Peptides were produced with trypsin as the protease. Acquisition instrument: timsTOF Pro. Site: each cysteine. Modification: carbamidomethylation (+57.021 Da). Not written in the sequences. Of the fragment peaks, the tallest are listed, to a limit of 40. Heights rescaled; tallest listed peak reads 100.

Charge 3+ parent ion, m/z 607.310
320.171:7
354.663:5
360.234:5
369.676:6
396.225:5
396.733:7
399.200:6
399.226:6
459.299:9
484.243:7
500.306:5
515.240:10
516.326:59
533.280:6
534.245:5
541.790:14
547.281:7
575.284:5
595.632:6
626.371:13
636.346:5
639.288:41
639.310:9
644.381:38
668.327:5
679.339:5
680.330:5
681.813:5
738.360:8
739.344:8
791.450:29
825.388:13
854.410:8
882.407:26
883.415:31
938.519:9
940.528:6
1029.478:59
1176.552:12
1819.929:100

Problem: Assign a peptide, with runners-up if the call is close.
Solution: YRGFDVSGFFQGVGKR
Match probability: 99%
Close rivals: none

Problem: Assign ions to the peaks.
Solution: 1819.929 is prec | 1029.478 is b9 | 516.326 is y5 | 639.288 is b5 | 644.381 is y6 | 791.450 is y7 | 882.407 is b8 | 541.790 is y10++ | 825.388 is b7 | 1176.552 is b10 | 515.240 is b9++ | 938.519 is y8 | 459.299 is y4 | 738.360 is b6 | 854.410 is a8 | 320.171 is b2 | 533.280 is y10-NH3++ | 369.676 is b6++ | 396.225 is y7++ | 360.234 is y3

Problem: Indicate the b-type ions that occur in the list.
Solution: b2, b5, b6, b7, b8, b9 and b10.

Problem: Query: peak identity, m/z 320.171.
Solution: Peak m/z 320.171 -> b2: the first 2 residues (YR), charge 1+.

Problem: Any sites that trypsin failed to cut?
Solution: No cut occurred after R2 and K15, so the count is 2.